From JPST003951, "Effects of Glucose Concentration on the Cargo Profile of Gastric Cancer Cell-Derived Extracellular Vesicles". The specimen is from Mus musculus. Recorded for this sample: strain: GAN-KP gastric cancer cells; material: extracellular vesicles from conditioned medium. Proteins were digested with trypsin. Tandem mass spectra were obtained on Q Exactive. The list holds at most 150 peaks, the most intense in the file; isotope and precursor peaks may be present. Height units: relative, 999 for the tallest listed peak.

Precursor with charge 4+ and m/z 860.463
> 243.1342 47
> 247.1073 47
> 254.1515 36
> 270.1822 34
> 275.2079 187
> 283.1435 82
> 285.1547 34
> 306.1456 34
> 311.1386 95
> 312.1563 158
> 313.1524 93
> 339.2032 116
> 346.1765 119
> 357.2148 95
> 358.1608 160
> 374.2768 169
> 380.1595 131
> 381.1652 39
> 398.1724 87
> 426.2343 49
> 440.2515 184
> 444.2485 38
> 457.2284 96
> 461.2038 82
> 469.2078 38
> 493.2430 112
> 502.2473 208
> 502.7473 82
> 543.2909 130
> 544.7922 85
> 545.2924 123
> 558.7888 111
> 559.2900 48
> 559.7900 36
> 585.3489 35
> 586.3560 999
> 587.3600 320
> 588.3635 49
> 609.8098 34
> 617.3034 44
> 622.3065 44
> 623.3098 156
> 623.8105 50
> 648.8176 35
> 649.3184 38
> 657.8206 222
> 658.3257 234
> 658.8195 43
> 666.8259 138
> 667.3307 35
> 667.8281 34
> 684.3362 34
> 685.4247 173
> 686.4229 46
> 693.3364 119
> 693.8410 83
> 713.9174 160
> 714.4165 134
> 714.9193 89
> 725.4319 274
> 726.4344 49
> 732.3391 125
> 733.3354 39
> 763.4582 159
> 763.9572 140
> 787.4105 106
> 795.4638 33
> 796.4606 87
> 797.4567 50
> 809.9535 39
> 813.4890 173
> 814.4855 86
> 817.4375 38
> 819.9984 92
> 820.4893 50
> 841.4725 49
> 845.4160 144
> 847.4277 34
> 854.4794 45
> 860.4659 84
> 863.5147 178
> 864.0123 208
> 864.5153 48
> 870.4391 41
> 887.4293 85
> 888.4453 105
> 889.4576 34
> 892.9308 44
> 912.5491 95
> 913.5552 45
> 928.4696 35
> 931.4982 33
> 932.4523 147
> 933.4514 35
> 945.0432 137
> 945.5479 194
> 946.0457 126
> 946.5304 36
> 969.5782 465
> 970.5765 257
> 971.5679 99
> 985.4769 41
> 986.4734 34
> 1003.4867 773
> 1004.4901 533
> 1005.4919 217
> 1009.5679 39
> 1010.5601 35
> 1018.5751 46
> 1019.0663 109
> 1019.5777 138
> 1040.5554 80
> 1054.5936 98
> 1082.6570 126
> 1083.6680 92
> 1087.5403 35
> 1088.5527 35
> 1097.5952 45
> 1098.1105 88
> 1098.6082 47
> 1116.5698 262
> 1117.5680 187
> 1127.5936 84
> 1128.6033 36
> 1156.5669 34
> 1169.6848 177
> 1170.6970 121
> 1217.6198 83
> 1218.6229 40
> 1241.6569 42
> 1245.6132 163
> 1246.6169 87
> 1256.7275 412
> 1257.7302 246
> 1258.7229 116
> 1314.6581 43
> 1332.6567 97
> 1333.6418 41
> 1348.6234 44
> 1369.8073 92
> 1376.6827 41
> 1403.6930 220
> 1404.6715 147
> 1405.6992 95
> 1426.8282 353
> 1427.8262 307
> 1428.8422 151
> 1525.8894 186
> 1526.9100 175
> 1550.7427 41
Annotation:
  275.2079 y2 +KK
  374.2768 y3 +V
  586.3560 y5 +PD
  685.4247 y6 +V
  813.4890 y7 +Q
  912.5491 y8 +V
  969.5782 y9 +G
  1082.6570 y10 +L
  1169.6848 y11 +S
  585.3489 y11²⁺
  1256.7275 y12 +S
  1369.8073 y13 +L
  1426.8282 y14 +G
  713.9174 y14²⁺
  1525.8894 y15 +V
  763.4582 y15²⁺
  819.9984 y16²⁺ +I
  863.5147 y17²⁺ +S
  945.0432 y18²⁺ +Y
  1018.5751 y19²⁺ +F
  543.2909 b5
  787.4105 b7 +PF
  1003.4867 b9 +TD
  502.2473 b9²⁺
  1116.5698 b10 +L
  558.7888 b10²⁺
  1245.6132 b11 +E
  623.3098 b11²⁺
  1332.6567 b12 +S
  666.8259 b12²⁺
  1403.6930 b13 +A
  1550.7427 b14 +F
  796.4606 y7-NH3
  1009.5679 y19-H2O²⁺
  254.1515 b3-H2O
  985.4769 b9-H2O
  493.2430 b9-H2O²⁺
  657.8206 b12-H2O²⁺
  693.3364 b13-H2O²⁺
  1217.6198 a11
  860.4659 prec⁴⁺
  243.1342 int(LE)
  270.1822 int(IVG)
  283.1435 int(FY-CO)
  285.1547 int(GVQ)
  306.1456 int(SAF)
  311.1386 int(FY)
  312.1563 int(VPD)
  346.1765 int(PFT)
  357.2148 int(SIVG)
  358.1608 int(DLE)
  380.1595 int(FYS-H2O)
  398.1724 int(FYS)
  440.2515 int(PDVK)
  461.2038 int(PFTD)
  469.2078 int(SAFY)
  381.1652 int(FYS-H2O)+i
  502.7473 b9²⁺+i
  559.2900 b10²⁺+i
  559.7900 b10²⁺+2i
  587.3600 y5+i
  588.3635 y5+2i
  623.8105 b11²⁺+i
  658.3257 b12-H2O²⁺+i
  667.3307 b12²⁺+i
  667.8281 b12²⁺+2i
  686.4229 y6+i
  693.8410 b13-H2O²⁺+i
  714.4165 y14²⁺+i
  714.9193 y14²⁺+2i
  763.9572 y15²⁺+i
  797.4567 y7-NH3+i
  814.4855 y7+i
  864.0123 y17²⁺+i
  864.5153 y17²⁺+2i
  913.5552 y8+i
  945.5479 y18²⁺+i
  946.0457 y18²⁺+2i
  970.5765 y9+i
  986.4734 b9-H2O+i
  1004.4901 b9+i
  1005.4919 b9+2i
  1083.6680 y10+i
  1117.5680 b10+i
  1170.6970 y11+i
  1218.6229 a11+i
  1246.6169 b11+i
  1257.7302 y12+i
  1258.7229 y12+2i
  1427.8262 y14+i
Interpretation: ASLDRPFTDLESAFYSIVGLSSLGVQVPDVKK
Estimated probability: 99%
Alternatives: none in contention
Chemical formula: C156H248N38O49 | Bond coverage: 23 of 31 | Neutral mass: 3437.823 Da | Residues whose order the peaks leave open: A1-R5, P6-F7, T8-D9, P28-D29